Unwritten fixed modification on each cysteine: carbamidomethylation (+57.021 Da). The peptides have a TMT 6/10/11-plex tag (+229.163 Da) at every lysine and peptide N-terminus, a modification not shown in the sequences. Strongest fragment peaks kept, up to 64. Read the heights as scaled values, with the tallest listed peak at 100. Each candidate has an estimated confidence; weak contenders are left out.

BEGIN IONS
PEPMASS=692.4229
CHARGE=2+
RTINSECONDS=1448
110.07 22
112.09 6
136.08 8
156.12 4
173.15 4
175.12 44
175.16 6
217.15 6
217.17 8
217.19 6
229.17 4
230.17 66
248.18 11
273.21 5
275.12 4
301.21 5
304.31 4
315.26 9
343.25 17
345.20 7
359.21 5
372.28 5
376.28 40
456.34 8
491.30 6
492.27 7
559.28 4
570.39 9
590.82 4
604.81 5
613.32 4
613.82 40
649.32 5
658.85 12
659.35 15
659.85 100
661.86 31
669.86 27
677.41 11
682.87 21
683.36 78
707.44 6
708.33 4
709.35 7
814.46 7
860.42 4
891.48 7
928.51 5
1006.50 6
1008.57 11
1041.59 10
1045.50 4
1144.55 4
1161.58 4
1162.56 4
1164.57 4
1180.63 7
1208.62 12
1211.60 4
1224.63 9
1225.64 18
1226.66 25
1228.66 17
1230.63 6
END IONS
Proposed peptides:
#1 ILNHSVDK	almost certain
PTMs: only the fixed ones
Molecular formula: C56[13C]8H108N14[15N]2O17
Share of listed intensity explained: 26%
From protein: Chromodomain-helicase-DNA-binding protein 4 (Chd4, E9PU01)
Neutral mass: 1382.831 Da
Residues whose order the peaks leave open: S5-V6
Fragment ions:
y1 +K: 376.28
y2 +D: 491.30
y4 +SV: 677.41
y5 +H: 814.46
y6 +N: 928.51
y7 +L: 1041.59
b1 +I: 343.25
b2 +L: 456.34
b3 +N: 570.39
b4 +H: 707.44
b7 +SVD: 1008.57
a1: 315.26
imm. H: 110.07
tag ion: 230.17

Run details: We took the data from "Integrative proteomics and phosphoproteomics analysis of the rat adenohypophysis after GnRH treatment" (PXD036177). organism=Rattus norvegicus. Sample conditions: material: adenohypophysis; multiplexed conditions: negative control and GnRH (gonadorelin) treated. Enzyme: trypsin. These are HCD spectra acquired on Q Exactive HF.